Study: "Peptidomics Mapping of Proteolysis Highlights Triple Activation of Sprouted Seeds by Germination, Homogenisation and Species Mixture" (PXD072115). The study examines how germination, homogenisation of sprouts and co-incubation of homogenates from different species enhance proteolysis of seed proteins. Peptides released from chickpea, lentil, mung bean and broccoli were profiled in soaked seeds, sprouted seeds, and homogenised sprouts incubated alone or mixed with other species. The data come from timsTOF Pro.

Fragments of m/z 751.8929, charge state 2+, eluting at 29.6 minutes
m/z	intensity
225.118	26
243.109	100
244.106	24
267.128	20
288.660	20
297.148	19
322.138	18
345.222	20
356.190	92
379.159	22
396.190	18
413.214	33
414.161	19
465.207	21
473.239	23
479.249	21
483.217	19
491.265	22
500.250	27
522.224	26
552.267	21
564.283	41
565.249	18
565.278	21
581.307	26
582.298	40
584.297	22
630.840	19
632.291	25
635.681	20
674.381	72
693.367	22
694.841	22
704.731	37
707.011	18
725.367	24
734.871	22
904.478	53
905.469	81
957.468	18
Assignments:
- 345.222: y3 +AVR
- 674.381: y6 +SIE
- 904.478: y8 +TE
- 630.840: y12(2+)
- 243.109: b2 +NQ
- 356.190: b3 +I
- 413.214: b4 +G
- 500.250: b5 +S
- 396.190: b4-NH3
- 483.217: b5-NH3
- 581.307: b6-H2O
- 582.298: b6-NH3
Leading candidate: NQIGSVTESIEAVR [0.99]
Modifications: none; Formula: C62H107N19O24; Error: -1.6 ppm; Bond coverage: 7 of 13; Specificity: one end was not made by the enzyme